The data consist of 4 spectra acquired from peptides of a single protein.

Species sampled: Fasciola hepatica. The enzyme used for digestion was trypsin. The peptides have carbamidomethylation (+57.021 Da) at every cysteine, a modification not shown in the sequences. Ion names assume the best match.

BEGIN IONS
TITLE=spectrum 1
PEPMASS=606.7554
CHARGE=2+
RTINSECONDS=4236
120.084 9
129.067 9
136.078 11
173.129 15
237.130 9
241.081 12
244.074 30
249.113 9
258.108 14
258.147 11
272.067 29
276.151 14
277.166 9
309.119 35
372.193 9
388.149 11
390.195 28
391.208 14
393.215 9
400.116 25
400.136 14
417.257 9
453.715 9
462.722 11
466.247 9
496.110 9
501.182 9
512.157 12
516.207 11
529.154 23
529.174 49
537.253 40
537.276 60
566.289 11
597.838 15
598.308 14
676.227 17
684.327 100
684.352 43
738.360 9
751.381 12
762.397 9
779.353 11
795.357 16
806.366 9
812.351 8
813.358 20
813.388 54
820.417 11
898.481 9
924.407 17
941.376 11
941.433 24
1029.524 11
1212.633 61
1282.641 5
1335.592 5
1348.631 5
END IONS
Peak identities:
  276.151 y2
  390.195 y3
  537.276 y4
  684.327 y5
  813.388 y6
  941.433 y7
  272.067 b2
  400.136 b3
  529.174 b4
  676.227 b5
  258.147 y2-18
  372.193 y3-18
  795.357 y6-18
  924.407 y7-17
  244.074 a2
  258.108 internal-QE
  120.084 F immonium
Candidate: [Gln->pyro-Glu]-QCQEFFNEK
Probability correct: 0.99
Lower-ranked matches: nothing close

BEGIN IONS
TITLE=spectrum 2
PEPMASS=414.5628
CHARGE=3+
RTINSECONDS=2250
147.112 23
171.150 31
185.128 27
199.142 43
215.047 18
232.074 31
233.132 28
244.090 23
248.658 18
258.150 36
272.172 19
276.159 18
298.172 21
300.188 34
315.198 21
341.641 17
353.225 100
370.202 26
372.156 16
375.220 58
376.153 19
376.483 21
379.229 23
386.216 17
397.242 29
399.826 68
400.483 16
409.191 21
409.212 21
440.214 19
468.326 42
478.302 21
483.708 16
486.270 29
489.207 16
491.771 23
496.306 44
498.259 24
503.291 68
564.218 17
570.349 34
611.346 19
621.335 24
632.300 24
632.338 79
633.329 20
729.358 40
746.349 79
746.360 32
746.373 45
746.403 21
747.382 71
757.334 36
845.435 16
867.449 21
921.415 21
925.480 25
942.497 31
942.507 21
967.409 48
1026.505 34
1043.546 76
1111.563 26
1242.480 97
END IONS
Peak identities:
  147.112 y1
  276.159 y2
  375.220 y3
  503.291 y4
  632.338 y5
  746.373 y6
  845.435 y7
  942.497 y8
  1043.546 y9
  199.142 b2
  300.188 b3
  397.242 b4
  496.306 b5
  867.449 b8
  258.150 y2-18
  925.480 y8-17
  1026.505 y9-17
  379.229 b4-18
  478.302 b5-18
  171.150 a2
  621.335 precursor^2
  440.214 internal-PVNE
Candidate: VVTPVNEQVEK
Probability correct: 0.99
Lower-ranked matches: nothing close

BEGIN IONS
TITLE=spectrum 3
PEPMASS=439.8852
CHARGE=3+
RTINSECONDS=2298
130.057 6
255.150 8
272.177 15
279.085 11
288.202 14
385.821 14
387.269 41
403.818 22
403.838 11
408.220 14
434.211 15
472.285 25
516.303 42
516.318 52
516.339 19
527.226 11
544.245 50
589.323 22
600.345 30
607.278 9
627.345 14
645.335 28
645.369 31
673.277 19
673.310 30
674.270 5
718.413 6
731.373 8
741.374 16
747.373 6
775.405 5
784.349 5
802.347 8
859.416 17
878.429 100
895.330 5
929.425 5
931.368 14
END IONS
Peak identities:
  288.202 y2
  387.269 y3
  516.318 y4
  645.369 y5
  544.245 b5
  673.277 b6
  802.347 b7
  931.368 b8
  627.345 y5-18
  527.226 b5-17
  434.211 precursor-17^3
Candidate: ARSDNEEEVRI
Probability correct: 0.99
Lower-ranked matches: nothing close

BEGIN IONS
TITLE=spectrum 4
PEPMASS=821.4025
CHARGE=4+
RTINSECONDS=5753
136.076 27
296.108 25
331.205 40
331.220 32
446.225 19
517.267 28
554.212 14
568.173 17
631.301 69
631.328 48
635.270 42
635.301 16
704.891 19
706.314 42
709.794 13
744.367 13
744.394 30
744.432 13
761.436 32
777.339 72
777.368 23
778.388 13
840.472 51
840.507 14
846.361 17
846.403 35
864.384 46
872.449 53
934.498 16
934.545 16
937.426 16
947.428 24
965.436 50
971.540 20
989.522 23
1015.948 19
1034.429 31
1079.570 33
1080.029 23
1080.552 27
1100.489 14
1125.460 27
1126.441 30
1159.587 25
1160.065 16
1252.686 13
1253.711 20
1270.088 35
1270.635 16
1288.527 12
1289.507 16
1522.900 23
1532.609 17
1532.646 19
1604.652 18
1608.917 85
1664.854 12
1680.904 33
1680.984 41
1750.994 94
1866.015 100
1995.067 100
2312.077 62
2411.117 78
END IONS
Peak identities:
  331.205 y3
  517.267 y5
  631.328 y6
  744.394 y7
  872.449 y8
  971.540 y9
  1252.686 y12
  704.891 y13^2
  761.436 y14^2
  1608.917 y15
  840.472 y16^2
  1750.994 y17
  1866.015 y18
  1995.067 y19
  1079.570 y20^2
  1159.587 y21^2
  635.270 b5
  706.314 b6
  777.339 b7
  864.384 b8
  965.436 b9
  1125.460 b10
  1288.527 b11
  1532.609 b13
  1015.948 b18^2
  2312.077 b21
  2411.117 b22
  1270.088 b23^2
  989.522 y19-17^2
  846.361 b8-18
  947.428 b9-18
  568.173 internal-CYED
  136.076 Y immonium
Candidate: YRAEDAASTCYEDAASLRPALVQINADGVR
Probability correct: 0.99
Lower-ranked matches: nothing close

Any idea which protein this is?
MHD domain-containing protein (D915_007722, A0A4E0R592).

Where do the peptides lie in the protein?
QCQEFFNEK (88-96), VVTPVNEQVEK (97-107), YRAEDAASTCYEDAASLRPALVQINADGVR (150-179), ARSDNEEEVRI (470-480).

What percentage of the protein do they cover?
Residue count: 61 covered of 480 total (13%).